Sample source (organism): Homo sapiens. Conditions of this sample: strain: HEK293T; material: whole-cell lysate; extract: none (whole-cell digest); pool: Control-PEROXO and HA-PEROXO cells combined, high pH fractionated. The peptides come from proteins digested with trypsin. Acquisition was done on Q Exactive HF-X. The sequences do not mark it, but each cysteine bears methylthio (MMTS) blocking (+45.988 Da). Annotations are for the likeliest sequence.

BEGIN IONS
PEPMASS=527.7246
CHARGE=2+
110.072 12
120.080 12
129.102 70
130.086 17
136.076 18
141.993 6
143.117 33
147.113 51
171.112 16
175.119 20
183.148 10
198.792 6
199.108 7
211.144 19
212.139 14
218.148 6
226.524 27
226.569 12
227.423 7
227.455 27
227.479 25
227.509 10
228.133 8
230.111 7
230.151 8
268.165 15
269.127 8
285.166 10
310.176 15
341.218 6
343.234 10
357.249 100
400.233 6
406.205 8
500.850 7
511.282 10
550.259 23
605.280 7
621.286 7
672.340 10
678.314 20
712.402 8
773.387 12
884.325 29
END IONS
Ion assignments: {"175.119": "y1 +R", "406.205": "y4 +SSG", "550.259": "y6 +GS", "621.286": "y7 +A", "678.314": "y8 +G", "884.325": "y10 +GC", "171.112": "b2 +AV", "228.133": "b3 +G", "143.117": "a2"}
Peptide candidates:
* AVGCGAGSSSGR (secure)
Mods: only the fixed ones
Elemental formula: C38H67N15O16S2
Theoretical neutral mass: 1053.4332 Da
Mass error: +1.4 ppm
Explained intensity: 22%
Source protein: Treslin (TICRR, Q7Z2Z1)
Protein positions: 1691-1702
Stretches of unproven order: A1-V2, G7-S8, S9-G11